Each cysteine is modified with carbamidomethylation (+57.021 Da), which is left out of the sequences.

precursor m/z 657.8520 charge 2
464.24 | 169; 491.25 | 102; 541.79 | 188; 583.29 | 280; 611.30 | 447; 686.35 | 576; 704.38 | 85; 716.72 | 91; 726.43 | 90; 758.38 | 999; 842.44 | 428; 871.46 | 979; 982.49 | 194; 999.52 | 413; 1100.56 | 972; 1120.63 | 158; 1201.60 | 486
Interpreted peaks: [(464.24, "y4"), (491.25, "y8-H2O++"), (611.30, "y5"), (758.38, "y6"), (871.46, "y7"), (982.49, "y8-NH3"), (999.52, "y8"), (1100.56, "y9"), (1201.60, "y10")]
Best match: ITTQLFFESTK, near certain
Modified residues: none; Chemical formula: C61H95N13O19; Cleavages seen: 7 of 10; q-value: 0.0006; Protein's organism: Arabidopsis thaliana; Order taken from the database: E8-K11

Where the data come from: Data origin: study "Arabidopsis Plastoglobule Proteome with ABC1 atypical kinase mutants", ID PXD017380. The sample was prepared from Arabidopsis thaliana. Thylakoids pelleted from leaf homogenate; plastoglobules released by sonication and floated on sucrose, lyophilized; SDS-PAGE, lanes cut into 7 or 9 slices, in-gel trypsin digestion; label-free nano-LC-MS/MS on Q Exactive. Sample details: strain: Col-0; time: 2.5 weeks growth; medium: soil, 16 hour photoperiod. Proteolysis: trypsin. Acquired on Q Exactive.